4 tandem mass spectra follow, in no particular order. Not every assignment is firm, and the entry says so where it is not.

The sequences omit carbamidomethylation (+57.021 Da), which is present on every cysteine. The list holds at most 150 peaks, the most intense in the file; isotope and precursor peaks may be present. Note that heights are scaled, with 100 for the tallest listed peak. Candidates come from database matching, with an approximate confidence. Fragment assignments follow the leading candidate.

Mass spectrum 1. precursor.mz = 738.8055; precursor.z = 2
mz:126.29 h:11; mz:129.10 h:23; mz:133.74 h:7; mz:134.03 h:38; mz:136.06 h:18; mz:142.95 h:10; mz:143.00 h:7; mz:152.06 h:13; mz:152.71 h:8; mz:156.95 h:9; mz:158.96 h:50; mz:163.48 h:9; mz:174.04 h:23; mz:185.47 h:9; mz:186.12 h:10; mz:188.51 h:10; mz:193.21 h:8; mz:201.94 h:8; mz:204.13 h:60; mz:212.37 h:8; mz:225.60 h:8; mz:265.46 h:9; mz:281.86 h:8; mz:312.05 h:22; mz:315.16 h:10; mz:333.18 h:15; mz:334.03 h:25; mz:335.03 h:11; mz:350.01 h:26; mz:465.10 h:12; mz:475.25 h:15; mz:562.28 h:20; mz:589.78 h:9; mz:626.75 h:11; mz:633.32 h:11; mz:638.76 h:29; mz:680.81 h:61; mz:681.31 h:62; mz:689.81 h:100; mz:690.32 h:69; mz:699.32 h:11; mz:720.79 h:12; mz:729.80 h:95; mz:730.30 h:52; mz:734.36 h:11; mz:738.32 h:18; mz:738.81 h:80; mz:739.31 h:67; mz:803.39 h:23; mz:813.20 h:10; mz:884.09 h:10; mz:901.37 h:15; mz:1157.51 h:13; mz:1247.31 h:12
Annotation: y2 (204.13), y3 (333.18), y5 (475.25), y6 (562.28), y7 (633.32), y8 (734.36), y9 (901.37), y12++ (638.76), y1-H2O (129.10), y2-H2O (186.12), y3-H2O (315.16), y9-H3PO4 (803.39), y12-H3PO4++ (589.78), prec-H3PO4++ (689.81), prec-H2O++ (729.80), prec++ (738.81), prec-H3PO4++ 13C (690.32), prec-H2O++ 13C (730.30), prec++ 13C (739.31)
Possible peptides:
1) EASCKS(ph)TASAAEGK | 95%
Explained intensity: 55%; Cleavages seen: 8 of 13; Order not fixed by the main ion series: E1-A2, S3-K5, G13-K14

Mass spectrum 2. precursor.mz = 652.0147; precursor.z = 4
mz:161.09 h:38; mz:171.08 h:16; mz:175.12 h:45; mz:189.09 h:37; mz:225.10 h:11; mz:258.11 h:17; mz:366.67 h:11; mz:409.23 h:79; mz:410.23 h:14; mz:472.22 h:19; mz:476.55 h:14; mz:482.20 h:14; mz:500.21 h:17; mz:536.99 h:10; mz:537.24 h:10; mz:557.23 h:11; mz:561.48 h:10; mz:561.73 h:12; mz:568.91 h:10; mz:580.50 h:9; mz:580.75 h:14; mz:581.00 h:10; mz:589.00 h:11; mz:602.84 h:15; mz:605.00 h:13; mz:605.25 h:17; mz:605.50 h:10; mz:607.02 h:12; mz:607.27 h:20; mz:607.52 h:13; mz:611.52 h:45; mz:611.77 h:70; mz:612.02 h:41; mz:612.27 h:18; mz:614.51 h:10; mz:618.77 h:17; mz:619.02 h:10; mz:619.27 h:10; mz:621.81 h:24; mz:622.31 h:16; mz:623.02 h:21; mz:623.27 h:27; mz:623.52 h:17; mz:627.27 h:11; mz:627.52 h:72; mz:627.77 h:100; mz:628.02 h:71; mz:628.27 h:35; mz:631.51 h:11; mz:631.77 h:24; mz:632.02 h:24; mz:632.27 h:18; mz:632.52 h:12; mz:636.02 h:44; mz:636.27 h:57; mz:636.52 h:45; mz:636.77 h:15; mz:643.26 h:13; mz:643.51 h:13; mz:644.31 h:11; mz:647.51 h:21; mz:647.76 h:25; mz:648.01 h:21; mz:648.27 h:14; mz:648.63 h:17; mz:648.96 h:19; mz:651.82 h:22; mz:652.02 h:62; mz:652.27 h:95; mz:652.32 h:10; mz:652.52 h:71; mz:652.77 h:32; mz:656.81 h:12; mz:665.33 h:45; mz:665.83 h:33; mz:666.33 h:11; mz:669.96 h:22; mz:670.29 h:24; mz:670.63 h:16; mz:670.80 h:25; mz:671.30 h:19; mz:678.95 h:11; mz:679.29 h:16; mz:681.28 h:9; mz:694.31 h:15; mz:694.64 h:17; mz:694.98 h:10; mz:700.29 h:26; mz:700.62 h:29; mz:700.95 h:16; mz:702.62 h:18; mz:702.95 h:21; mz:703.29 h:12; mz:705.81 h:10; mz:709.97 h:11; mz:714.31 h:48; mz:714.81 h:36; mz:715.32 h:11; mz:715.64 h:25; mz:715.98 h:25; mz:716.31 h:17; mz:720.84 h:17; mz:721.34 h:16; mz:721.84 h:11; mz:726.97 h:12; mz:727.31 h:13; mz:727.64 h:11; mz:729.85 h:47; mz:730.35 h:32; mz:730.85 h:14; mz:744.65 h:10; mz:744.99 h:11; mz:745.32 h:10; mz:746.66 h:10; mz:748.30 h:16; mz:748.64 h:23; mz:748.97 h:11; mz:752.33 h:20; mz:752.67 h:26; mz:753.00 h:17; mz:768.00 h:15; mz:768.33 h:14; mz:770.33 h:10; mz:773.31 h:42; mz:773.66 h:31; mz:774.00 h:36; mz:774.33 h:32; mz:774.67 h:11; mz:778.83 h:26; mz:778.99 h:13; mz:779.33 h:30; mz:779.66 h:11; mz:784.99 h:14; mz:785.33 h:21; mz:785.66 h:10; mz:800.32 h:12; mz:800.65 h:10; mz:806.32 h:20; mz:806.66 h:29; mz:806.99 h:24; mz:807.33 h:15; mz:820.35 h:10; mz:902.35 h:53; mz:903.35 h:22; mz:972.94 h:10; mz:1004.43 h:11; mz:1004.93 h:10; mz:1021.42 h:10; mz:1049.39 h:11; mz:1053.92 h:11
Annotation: y1 (175.12), y3 (409.23), y5++ (366.67), y10++ (670.80), y11++ (714.31), y11+++ (476.55), y12++ (778.83), y17+++ (702.62), y18+++ (748.30), y20+++ (806.32), y20++++ (605.00), b2 (189.09), b5 (500.21), b6 (557.23), b8 (773.31), b9 (902.35), b10 (1049.39), y9-NH3++ (618.77), y10-H3PO4++ (621.81), y11-H3PO4++ (665.33), y11-NH3++ (705.81), y12-H3PO4++ (729.85), y12-NH3++ (770.33), y17-H3PO4++ (1004.43), b2-H2O (171.08), b3-H2O (258.11), b5-H2O (482.20), a2 (161.09), a5 (472.22), a8 (745.32), prec-H3PO4++++ (627.52), prec-CH4SO++++ (636.02), prec-H2O++++ (647.51), prec-NH3++++ (647.76), prec++++ (652.02), internal SH (225.10), y3 13C (410.23), y20++++ 13C (605.25), y20++++ 13C2 (605.50), y9-NH3++ 13C (619.27), y10-H3PO4++ 13C (622.31), prec-H3PO4++++ 13C (627.77), prec-H3PO4++++ 13C2 (628.02), prec-H3PO4++++ 13C3 (628.27), prec-CH4SO++++ 13C (636.27), prec-CH4SO++++ 13C2 (636.52), prec-CH4SO++++ 13C3 (636.77), prec-NH3++++ 13C (648.01), prec-NH3++++ 13C2 (648.27), prec++++ 13C (652.27), prec++++ 13C2 (652.52), prec++++ 13C3 (652.77), y11-H3PO4++ 13C (665.83), y11-H3PO4++ 13C2 (666.33), y10++ 13C (671.30), y17+++ 13C (702.95), y17+++ 13C2 (703.29), y11++ 13C (714.81), y11++ 13C2 (715.32), y12-H3PO4++ 13C (730.35), y12-H3PO4++ 13C2 (730.85), y18+++ 13C (748.64), y18+++ 13C2 (748.97), y12++ 13C (779.33), y20+++ 13C (806.66), y20+++ 13C2 (806.99), y20+++ 13C3 (807.33), b9 13C (903.35), y17-H3PO4++ 13C (1004.93)
Possible peptides:
1) STSSHGTDEM(ox)ESSSYRDRS(ph)PHR | 80%
2) STSSHGTDEM(ox)ESSS(ph)YRDRSPHR | 10%
3) STSSHGTDEM(ox)ESS(ph)SYRDRSPHR | 5%
Positional isomers that this scan does not fully resolve.

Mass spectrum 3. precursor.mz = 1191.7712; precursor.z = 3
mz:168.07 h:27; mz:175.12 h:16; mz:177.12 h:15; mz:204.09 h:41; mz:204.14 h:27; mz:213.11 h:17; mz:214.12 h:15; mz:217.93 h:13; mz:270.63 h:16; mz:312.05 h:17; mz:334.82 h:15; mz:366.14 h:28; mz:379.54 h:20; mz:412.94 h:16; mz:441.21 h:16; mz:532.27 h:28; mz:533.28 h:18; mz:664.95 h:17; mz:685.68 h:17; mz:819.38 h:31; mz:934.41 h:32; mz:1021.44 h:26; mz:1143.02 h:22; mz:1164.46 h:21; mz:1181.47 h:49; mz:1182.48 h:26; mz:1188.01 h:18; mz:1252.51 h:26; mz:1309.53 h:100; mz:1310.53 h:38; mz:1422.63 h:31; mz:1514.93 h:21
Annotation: none made
Possible peptides: not identified

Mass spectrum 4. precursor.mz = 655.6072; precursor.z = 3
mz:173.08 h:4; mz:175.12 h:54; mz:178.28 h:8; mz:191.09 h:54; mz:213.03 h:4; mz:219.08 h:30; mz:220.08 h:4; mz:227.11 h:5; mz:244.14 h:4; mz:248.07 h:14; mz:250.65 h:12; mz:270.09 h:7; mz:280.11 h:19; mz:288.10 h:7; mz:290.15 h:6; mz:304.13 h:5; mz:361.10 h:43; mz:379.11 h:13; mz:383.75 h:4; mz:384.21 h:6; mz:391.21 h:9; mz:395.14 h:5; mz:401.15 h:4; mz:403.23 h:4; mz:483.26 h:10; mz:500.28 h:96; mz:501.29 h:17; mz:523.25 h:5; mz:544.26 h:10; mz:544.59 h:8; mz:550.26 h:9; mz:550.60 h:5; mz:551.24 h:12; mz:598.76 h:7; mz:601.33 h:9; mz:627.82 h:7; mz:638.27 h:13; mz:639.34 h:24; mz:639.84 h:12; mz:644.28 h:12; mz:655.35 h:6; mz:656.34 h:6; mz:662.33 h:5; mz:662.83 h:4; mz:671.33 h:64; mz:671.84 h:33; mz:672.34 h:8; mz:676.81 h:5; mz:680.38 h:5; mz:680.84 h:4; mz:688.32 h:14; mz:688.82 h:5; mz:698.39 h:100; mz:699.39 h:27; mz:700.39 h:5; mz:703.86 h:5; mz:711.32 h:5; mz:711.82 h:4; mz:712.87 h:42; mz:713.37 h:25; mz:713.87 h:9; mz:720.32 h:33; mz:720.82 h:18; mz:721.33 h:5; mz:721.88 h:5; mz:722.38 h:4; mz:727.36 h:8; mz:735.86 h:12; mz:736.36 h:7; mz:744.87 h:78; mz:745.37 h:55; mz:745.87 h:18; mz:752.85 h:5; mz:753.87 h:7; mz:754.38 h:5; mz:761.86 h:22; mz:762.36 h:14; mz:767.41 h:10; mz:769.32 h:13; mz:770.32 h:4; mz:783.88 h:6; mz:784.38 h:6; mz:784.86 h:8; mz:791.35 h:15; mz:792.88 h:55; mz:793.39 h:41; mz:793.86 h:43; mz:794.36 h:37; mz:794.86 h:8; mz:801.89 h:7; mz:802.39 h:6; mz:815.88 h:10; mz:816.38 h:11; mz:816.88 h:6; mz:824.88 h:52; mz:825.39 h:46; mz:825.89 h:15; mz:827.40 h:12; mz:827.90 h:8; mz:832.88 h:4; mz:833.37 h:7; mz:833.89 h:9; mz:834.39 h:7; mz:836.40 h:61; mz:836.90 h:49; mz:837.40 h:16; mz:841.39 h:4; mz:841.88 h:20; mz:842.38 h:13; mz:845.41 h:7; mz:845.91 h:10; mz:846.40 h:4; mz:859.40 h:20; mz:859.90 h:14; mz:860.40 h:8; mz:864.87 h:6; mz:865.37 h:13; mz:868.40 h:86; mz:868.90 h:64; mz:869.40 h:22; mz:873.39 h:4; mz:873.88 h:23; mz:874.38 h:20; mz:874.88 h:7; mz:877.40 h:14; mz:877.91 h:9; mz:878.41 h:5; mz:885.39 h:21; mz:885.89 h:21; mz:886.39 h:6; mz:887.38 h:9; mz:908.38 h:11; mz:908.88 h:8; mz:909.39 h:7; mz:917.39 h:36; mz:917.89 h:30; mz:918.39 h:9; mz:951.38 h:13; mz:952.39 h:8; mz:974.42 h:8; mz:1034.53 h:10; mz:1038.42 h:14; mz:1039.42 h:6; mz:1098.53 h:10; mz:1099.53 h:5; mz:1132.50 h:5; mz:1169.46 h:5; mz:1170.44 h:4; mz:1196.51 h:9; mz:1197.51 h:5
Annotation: y1 (175.12), y2 (290.15), y3 (403.23), y4 (500.28), y4++ (250.65), y5 (601.33), y6 (698.39), y10 (1196.51), y10++ (598.76), y11++ (676.81), y12++ (720.32), y13++ (793.86), y14++ (873.88), y15++ (917.39), b2 (219.08), b3 (379.11), b6 (769.32), y4-NH3 (483.26), y6-H2O (680.38), y7-H3PO4 (767.41), y7-H3PO4++ (384.21), y10-H3PO4 (1098.53), y10-CH4SO (1132.50), y11-H3PO4++ (627.82), y12-H3PO4++ (671.33), y12-CH4SO++ (688.32), y12-H2O++ (711.32), y13-H3PO4++ (744.87), y13-CH4SO++ (761.86), y13-H2O++ (784.86), y14-H3PO4++ (824.88), y14-CH4SO++ (841.88), y14-H2O++ (864.87), y15-H3PO4++ (868.40), y15-CH4SO++ (885.39), y15-H2O++ (908.38), b3-H2O (361.10), b10-H3PO4 (1169.46), a2 (191.09), internal SC-CO (220.08), internal SR (244.14), internal SC (248.07), internal FSR (391.21), internal SCF (395.14), internal CFSR (551.24), y4 13C (501.29), y12-H3PO4++ 13C (671.84), y12-H3PO4++ 13C2 (672.34), y12-CH4SO++ 13C (688.82), y6 13C (699.39), y6 13C2 (700.39), y12-H2O++ 13C (711.82), y12++ 13C (720.82), y12++ 13C2 (721.33), y13-H3PO4++ 13C (745.37), y13-H3PO4++ 13C2 (745.87), y13-CH4SO++ 13C (762.36), b6 13C (770.32), y13++ 13C (794.36), y13++ 13C2 (794.86), y14-H3PO4++ 13C (825.39), y14-H3PO4++ 13C2 (825.89), y14-CH4SO++ 13C (842.38), y14-H2O++ 13C (865.37), y15-H3PO4++ 13C (868.90), y15-H3PO4++ 13C2 (869.40), y14++ 13C (874.38), y14++ 13C2 (874.88), y15-CH4SO++ 13C (885.89), y15-CH4SO++ 13C2 (886.39), y15-H2O++ 13C (908.88), y15-H2O++ 13C2 (909.39), y15++ 13C (917.89), y15++ 13C2 (918.39), y10-H3PO4 13C (1099.53), y10 13C (1197.51)
Possible peptides:
1) MSCFSRPSM(ox)S(ph)PTPLDR | 98%
Explained intensity: 66%; Cleavages seen: 12 of 15; Order not fixed by the main ion series: P7-S10

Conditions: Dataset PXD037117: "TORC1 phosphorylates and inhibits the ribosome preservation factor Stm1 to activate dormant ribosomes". Species in the dataset: Saccharomyces cerevisiae and Homo sapiens. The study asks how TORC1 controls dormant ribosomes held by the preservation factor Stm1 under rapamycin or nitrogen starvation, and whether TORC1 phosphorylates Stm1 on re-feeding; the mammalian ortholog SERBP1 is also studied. Mass spectrometer: Orbitrap Fusion Lumos.